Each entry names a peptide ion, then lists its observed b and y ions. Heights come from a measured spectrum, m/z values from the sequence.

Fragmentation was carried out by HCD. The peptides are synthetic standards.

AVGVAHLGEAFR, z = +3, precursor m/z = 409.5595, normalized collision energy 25
171.113 | 12 <b2>
175.119 | 2 <y1>
228.134 | 2 <b3>
322.187 | 3 <y2>
327.203 | 1 <b4>
346.690 | 1 <y6(2+)>
393.224 | 3 <y3>
415.219 | 24 <y7(2+)>
450.738 | 20 <y8(2+)>
500.272 | 3 <y9(2+)>
522.267 | 2 <y4>
528.783 | 100 <y10(2+)>
535.299 | 1 <b6>
578.317 | 7 <y11(2+)>
579.289 | 28 <y5>
692.373 | 21 <y6>
829.432 | 6 <y7>
900.469 | 4 <y8>

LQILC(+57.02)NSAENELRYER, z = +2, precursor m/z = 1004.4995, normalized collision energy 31
175.119 | 40 <y1>
242.150 | 100 <b2>
304.162 | 6 <y2>
355.234 | 44 <b3>
467.225 | 15 <y3>
468.318 | 7 <b4>
623.326 | 3 <y4>
628.349 | 2 <b5>
633.807 | 7 <y10(2+)>
690.829 | 8 <y11(2+)>
736.410 | 17 <y5>
770.844 | 9 <y12(2+)>
827.386 | 18 <y13(2+)>
829.424 | 3 <b7>
865.453 | 4 <y6>
883.928 | 27 <y14(2+)>
900.461 | 2 <b8>
947.957 | 12 <y15(2+)>
979.496 | 16 <y7>
1029.503 | 4 <b9>
1108.538 | 3 <y8>
1179.575 | 4 <y9>
1266.607 | 4 <y10>
1272.589 | 3 <b11>
1380.650 | 5 <y11>
1540.681 | 9 <y12>
1541.774 | 5 <b13>
1653.765 | 6 <y13>
1766.849 | 2 <y14>
1833.880 | 19 <b15>

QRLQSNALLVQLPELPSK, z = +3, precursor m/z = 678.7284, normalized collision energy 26
147.113 | 1 <y1>
234.145 | 2 <y2>
285.167 | 1 <b2>
331.198 | 29 <y3>
335.692 | 9 <y6(2+)>
364.196 | 3 <b6(2+)>
392.234 | 3 <y7(2+)>
399.714 | 24 <b7(2+)>
444.282 | 7 <y4>
456.257 | 35 <b8(2+)>
456.263 | 35 <y8(2+)>
505.798 | 8 <y9(2+)>
512.799 | 49 <b9(2+)>
526.310 | 3 <b4>
562.333 | 21 <b10(2+)>
562.340 | 21 <y10(2+)>
573.324 | 2 <y5>
618.882 | 2 <y11(2+)>
626.362 | 17 <b11(2+)>
670.377 | 100 <y6>
682.904 | 15 <b12(2+)>
727.385 | 2 <b6>
783.461 | 35 <y7>
795.952 | 2 <b14(2+)>
798.422 | 25 <b7>
852.494 | 1 <b15(2+)>
911.506 | 87 <b8>
911.520 | 87 <y8>
1010.588 | 29 <y9>
1024.590 | 36 <b9>
1123.658 | 26 <b10>
1123.672 | 26 <y10>
1236.756 | 2 <y11>
1251.717 | 4 <b11>
1364.801 | 4 <b12>